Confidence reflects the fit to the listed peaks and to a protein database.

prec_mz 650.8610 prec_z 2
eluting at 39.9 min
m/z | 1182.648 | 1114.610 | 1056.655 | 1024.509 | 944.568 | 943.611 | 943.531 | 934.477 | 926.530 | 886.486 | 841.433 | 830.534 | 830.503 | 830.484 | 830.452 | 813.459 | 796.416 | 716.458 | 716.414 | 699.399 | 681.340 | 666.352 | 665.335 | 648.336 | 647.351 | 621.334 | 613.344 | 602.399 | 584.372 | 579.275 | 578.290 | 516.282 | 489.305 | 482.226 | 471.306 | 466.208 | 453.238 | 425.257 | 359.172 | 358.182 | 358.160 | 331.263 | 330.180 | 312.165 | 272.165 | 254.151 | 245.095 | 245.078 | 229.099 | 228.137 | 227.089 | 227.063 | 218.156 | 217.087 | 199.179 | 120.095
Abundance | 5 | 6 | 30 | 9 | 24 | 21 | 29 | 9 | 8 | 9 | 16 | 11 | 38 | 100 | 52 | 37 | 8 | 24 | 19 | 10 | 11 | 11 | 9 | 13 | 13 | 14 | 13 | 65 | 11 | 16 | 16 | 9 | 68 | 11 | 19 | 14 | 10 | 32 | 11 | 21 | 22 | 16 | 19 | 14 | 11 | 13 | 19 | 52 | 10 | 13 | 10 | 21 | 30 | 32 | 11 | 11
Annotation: 218.156 is y2 +AK, 489.305 is y5 +GTI, 602.399 is y6 +L, 716.414 is y7 +N, 830.484 is y8 +N, 943.531 is y9 +I, 1056.655 is y10 +L, 245.078 is b2 +ED, 358.160 is b3 +L, 471.306 is y5-H2O, 584.372 is y6-H2O, 699.399 is y7-NH3, 813.459 is y8-NH3, 926.530 is y9-NH3, 227.063 is b2-H2O, 453.238 is b4-H2O, 681.340 is b6-H2O, 217.087 is a2, 330.180 is a3, 228.137 is int. IN, 254.151 is int. LGT-H2O, 272.165 is int. LGT
Call: EDLINNLGTIAK (99%)
PTMs: none | Chemical formula: C56H97N15O20 | Calculated mass: 1299.7034 Da | Precursor neutral mass: 1299.707 Da | Order taken from the database: E1-D2, G8-I10, A11-K12

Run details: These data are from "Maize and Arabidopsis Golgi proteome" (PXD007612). Species listed for the study: Arabidopsis thaliana and Zea mays. Digestion was done with trypsin. What were the spectra measured on? TripleTOF 5600.